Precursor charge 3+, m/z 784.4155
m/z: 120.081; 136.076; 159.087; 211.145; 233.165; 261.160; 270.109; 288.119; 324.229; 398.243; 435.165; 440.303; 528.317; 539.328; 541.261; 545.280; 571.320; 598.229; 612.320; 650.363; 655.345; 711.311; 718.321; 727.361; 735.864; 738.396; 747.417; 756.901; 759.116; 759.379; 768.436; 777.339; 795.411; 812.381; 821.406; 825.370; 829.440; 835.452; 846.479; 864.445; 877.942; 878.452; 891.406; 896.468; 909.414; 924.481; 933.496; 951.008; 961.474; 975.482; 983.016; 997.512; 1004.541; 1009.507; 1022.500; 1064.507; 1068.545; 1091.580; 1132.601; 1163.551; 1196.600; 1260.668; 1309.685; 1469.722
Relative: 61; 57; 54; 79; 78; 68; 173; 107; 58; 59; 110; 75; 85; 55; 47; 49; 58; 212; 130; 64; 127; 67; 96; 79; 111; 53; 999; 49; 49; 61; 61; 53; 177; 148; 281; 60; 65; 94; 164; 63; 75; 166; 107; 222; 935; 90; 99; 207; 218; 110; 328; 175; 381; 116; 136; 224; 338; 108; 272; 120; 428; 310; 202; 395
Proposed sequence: GTEVPLLTAC(cam)IQATTHIM(ox)GPPK - 90%
Modifications: carbamidomethylation on C10 and oxidation on M18 | Formula: C102H171N27O32S2 | Monoisotopic mass: 2350.2025 Da | Mass error: +9.4 ppm | Matched intensity: 35% | Backbone bonds with an ion: 13 of 21 | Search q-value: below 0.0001 | Source protein: Rhoptry neck protein RON3 (BN1205_064400, V4YW47) | Organism: Toxoplasma gondii | Measured neutral mass: 2350.225 Da
Annotated peaks:
398.24,y4
545.28,y5
795.41,y7
896.47,y8
997.51,y9
1068.55,y10
1196.60,y11
1309.69,y12
655.35,y12++
1469.72,y13
821.41,y15++
877.94,y16++
983.02,y18++
288.12,b3
878.45,y8-H2O
1132.60,y11-CH4SO
270.11,b3-H2O
324.23,int(PLL)

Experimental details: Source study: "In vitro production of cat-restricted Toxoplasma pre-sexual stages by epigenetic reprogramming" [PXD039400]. The study covers Homo sapiens and Toxoplasma gondii RH. Sample conditions: strain: RH AP2XII-1 mAID / AP2XI-2 mAID; material: infected human foreskin fibroblast cells; genotype: AP2XII-1 and AP2XI-2 conditional double knockdown (auxin-inducible degron); treatment: indole-3-acetic acid (AP2 depletion); time: 48 h; medium: DMEM with 10% fetal bovine serum. Digestion enzyme: trypsin. Instrument = Q Exactive HF.